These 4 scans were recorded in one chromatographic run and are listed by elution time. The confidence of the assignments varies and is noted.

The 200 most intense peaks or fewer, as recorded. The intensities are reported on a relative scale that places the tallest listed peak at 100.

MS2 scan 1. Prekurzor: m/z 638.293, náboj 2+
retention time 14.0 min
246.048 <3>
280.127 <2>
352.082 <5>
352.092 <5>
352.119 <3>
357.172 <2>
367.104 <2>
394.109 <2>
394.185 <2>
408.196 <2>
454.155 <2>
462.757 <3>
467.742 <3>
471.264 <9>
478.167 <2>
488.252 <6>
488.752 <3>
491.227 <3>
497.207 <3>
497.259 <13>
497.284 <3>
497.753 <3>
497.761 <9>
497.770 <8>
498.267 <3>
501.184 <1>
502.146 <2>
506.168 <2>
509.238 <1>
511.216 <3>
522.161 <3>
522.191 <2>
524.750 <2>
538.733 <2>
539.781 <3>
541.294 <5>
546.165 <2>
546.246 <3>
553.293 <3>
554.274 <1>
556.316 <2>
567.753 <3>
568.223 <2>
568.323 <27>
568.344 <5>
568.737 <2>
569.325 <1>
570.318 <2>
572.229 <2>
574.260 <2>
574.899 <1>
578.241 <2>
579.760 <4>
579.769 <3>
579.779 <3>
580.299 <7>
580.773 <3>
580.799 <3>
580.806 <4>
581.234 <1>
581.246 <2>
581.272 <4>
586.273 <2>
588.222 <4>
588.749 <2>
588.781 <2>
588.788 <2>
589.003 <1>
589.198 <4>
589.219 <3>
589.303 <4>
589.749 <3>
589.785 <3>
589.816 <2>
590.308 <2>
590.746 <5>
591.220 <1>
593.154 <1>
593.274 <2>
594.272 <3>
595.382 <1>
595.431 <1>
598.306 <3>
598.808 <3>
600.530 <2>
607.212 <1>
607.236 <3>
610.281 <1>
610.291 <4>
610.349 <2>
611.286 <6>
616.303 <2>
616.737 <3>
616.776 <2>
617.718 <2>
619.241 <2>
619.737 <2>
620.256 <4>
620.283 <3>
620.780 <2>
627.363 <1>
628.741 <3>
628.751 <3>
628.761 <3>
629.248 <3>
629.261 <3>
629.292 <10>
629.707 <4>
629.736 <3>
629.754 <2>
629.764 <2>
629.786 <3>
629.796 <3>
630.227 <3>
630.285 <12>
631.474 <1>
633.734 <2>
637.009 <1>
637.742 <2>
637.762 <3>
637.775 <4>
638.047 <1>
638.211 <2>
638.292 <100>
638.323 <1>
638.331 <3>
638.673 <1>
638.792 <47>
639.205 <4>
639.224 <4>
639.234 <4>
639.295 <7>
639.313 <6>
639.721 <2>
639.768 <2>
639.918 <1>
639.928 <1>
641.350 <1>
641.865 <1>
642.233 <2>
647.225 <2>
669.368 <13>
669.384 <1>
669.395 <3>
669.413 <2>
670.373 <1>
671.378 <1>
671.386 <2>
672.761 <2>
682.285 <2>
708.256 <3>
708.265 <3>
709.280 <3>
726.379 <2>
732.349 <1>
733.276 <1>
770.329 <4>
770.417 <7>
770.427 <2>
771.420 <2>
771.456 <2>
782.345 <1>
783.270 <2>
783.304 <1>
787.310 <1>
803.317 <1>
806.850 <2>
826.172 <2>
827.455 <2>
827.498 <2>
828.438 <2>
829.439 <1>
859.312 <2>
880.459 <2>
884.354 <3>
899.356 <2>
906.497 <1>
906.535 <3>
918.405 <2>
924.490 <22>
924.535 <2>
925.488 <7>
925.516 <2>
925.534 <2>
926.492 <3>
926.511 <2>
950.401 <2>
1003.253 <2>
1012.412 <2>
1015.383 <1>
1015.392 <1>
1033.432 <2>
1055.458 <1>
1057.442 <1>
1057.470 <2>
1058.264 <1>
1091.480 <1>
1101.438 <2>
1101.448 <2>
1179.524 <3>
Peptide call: PSS(ph)PGTTPPQAR - secure
Modified residues: phosphorylation on S3
Monoisotopic mass: 1274.5656 Da
Bonds covered: 7 of 11
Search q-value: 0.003
Protein's organism: Homo sapiens
Interpreted peaks: b3 = 352.092; y9 2+ = 462.757; y4 = 471.264; a5 = 478.167; y10-H3PO4 2+ = 497.259; y10-H3PO4 2+ isotope = 497.761; y10-H3PO4 2+ 2nd isotope = 498.267; b5 = 506.168; b6-H3PO4 = 509.238; y10 2+ = 546.246; y5 = 568.323; y5 isotope = 569.325; y11-NH3 2+ = 581.246; b6-H2O = 589.198; precursor-H3PO4 2+ = 589.303; b6 = 607.212; b7-H3PO4 = 610.291; precursor-H2O 2+ = 629.292; precursor 2+ = 638.292; y6 = 669.368; b7 = 708.256; y7 = 770.417; y7 isotope = 771.420; b8-H2O = 787.310; b9-H2O = 884.354; y9-H2O = 906.497; y9 = 924.490; y9 isotope = 925.488; y9 2nd isotope = 926.492; b10-H2O = 1012.412; y10 = 1091.480; b11 = 1101.448

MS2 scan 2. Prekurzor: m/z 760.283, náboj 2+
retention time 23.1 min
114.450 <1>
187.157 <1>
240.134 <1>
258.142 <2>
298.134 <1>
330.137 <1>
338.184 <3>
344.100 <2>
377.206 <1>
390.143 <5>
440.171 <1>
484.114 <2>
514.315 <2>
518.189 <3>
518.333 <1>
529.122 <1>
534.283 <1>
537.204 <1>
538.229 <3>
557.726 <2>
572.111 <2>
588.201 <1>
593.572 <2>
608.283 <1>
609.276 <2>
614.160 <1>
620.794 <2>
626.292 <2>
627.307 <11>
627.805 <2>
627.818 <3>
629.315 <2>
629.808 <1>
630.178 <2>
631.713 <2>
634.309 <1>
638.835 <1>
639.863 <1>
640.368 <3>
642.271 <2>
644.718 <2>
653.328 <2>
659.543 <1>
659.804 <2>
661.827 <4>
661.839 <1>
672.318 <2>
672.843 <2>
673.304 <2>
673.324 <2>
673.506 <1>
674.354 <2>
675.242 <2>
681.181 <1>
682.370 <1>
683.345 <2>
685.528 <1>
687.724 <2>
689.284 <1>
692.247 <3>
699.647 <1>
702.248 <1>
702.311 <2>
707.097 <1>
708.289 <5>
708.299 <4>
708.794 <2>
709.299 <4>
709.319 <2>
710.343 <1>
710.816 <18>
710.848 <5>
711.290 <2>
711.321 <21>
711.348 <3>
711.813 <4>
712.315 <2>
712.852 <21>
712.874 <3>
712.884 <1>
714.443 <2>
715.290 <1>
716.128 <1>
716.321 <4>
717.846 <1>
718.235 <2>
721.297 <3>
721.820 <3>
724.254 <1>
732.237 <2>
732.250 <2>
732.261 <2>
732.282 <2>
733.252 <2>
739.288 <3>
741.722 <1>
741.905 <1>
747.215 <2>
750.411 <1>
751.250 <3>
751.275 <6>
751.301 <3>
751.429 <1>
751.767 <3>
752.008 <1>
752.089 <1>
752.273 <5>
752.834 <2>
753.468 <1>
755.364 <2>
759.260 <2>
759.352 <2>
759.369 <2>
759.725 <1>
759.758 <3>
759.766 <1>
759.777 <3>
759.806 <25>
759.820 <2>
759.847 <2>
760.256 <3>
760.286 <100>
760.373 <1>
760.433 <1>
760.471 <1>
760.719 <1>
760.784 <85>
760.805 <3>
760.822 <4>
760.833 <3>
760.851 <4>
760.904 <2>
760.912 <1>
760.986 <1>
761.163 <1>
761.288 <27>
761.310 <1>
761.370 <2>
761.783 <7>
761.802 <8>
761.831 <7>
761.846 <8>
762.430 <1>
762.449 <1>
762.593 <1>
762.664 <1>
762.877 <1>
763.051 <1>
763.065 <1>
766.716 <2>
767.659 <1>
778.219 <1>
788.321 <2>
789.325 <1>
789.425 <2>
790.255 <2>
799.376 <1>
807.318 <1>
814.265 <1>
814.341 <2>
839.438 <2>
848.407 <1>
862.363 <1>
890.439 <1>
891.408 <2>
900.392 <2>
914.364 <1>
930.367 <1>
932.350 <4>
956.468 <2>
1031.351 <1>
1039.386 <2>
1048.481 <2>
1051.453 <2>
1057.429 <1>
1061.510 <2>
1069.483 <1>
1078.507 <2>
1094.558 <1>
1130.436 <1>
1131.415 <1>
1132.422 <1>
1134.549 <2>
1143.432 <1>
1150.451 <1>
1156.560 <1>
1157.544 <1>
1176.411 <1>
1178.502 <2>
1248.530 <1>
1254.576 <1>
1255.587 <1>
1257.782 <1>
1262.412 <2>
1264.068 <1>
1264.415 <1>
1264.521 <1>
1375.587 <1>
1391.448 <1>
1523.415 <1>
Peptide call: KESY(ph)SIY(ph)VY(ph)K - uncertain
Interpreted peaks: b2-H2O = 240.134; b2 = 258.142; y2 = 390.143; b4 = 588.201; y8 2+ = 631.713; b5 = 675.242; y9-NH3 2+ = 687.724; precursor-H3PO4 2+ = 711.290; y4 = 732.237; precursor-H2O 2+ = 751.275; precursor-NH3 2+ = 751.767; precursor-NH3 2+ isotope = 752.273; b6 = 788.321; b6 isotope = 789.325; y6-H2O = 914.364; y6 = 932.350; b7 = 1031.351; b8 = 1130.436; y8 = 1262.412; y9 = 1391.448

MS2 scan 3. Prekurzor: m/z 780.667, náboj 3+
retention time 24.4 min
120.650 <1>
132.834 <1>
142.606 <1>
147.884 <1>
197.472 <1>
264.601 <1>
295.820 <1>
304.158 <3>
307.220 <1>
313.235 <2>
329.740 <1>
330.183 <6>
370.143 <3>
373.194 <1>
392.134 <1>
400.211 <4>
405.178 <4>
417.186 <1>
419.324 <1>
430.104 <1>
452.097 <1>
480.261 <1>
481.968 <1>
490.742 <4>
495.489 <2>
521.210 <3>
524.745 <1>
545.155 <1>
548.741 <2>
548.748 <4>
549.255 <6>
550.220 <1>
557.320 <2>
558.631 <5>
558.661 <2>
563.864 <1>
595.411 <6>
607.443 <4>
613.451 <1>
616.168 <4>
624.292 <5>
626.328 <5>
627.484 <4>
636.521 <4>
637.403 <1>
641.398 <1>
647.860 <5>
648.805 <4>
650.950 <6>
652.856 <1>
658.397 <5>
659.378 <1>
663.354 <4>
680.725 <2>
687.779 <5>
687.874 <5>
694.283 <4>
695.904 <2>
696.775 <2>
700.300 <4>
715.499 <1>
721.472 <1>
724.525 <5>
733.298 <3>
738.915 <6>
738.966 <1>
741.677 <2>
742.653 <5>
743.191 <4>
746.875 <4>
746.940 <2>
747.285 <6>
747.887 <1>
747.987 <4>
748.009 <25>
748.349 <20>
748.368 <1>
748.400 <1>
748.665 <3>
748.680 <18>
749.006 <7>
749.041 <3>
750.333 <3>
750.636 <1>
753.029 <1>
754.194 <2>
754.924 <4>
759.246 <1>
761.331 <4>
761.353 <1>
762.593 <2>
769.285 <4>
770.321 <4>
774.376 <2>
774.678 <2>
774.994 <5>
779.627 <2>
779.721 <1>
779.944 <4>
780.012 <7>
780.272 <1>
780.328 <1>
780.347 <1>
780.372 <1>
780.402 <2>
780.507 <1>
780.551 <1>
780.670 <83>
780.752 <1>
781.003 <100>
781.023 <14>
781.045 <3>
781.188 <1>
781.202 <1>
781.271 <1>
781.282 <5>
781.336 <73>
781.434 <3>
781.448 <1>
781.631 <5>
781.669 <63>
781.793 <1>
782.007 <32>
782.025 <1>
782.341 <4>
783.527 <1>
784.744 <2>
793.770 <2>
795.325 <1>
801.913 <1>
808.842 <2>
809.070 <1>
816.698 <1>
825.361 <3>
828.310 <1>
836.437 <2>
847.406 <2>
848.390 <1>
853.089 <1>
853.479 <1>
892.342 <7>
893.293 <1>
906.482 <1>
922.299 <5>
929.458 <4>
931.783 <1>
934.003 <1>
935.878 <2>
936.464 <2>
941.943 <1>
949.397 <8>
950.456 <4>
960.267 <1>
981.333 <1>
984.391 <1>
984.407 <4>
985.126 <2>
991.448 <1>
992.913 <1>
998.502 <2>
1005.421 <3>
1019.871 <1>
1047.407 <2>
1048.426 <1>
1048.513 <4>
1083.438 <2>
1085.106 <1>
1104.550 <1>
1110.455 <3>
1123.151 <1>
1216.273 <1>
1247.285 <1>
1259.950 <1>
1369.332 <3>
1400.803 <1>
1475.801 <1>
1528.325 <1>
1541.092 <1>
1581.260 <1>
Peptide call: MLQAIS(ph)PKQS(ph)PSSS(ph)PTRER - uncertain / MLQAIS(ph)PKQS(ph)PSS(ph)SPTRER - outside chance / MLQAIS(ph)PKQS(ph)PS(ph)SSPTRER - outside chance / MLQAIS(ph)PKQS(ph)PSSSPT(ph)RER - outside chance
Interpreted peaks (first sequence): y2 = 304.158; b3 = 373.194; y9 2+ = 548.741; b5 = 557.320; b6-H3PO4 = 626.328; precursor-H3PO4 3+ = 748.009; precursor-H3PO4 3+ isotope = 748.349; precursor-NH3 3+ = 774.994; precursor 3+ = 780.670; precursor 3+ isotope = 781.003; y13 2+ = 808.842; y6 = 825.361; y14 2+ = 892.342; y16 2+ = 984.407; y9-H3PO4 = 998.502; y17 2+ = 1048.426; b18 2+ = 1083.438

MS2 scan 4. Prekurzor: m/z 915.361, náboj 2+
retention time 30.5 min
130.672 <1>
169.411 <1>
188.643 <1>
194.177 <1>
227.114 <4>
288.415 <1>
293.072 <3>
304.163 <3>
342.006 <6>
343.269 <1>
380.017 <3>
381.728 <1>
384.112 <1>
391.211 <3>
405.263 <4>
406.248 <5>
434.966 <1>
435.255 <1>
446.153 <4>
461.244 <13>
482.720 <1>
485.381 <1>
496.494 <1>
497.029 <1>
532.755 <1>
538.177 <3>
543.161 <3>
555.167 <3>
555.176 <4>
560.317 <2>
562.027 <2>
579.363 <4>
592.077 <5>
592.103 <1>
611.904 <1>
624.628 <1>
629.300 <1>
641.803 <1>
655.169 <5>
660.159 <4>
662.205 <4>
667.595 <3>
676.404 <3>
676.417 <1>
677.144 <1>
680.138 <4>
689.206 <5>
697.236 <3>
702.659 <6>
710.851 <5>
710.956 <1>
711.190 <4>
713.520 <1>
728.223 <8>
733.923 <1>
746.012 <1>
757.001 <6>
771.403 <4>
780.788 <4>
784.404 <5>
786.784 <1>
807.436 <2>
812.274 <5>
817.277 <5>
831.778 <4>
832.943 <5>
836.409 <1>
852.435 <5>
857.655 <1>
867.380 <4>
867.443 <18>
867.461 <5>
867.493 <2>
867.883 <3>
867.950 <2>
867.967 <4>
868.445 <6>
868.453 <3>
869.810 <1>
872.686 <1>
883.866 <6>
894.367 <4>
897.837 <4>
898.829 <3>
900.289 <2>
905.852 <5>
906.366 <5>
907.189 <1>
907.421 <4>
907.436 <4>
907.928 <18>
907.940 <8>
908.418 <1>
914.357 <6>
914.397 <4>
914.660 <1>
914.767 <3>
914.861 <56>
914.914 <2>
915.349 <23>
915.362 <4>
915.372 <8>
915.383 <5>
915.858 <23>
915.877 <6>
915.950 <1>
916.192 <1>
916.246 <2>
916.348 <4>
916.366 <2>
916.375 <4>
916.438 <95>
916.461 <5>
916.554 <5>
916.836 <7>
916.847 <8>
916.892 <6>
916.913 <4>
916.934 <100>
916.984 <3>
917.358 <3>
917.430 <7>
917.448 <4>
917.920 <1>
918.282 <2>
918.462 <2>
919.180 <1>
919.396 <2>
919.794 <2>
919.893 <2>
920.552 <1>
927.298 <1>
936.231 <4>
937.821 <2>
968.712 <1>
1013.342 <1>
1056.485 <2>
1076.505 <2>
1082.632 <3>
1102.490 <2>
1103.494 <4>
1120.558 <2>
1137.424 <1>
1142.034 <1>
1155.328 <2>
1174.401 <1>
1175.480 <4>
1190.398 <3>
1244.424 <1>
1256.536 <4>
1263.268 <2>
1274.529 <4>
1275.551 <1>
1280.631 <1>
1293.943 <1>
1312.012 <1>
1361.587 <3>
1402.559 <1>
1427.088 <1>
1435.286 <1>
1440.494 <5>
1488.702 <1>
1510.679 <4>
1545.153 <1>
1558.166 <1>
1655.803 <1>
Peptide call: C(cam)C(cam)FSGDGEY(ph)IVAGSAR picked at isotope +1 - uncertain
Interpreted peaks: a2 = 293.072; y5 = 461.244; b4 = 555.167; y6 = 560.317; precursor-H2O 2+ = 905.852; y10 = 1102.490; y10 isotope = 1103.494; y12-H2O = 1256.536; y12 = 1274.529; y13 = 1361.587

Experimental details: The material is from Homo sapiens. The sample: strain: HEK293T; material: cell lysate; extract: TiO2 phosphopeptide enrichment. Digestion of the proteins employed trypsin.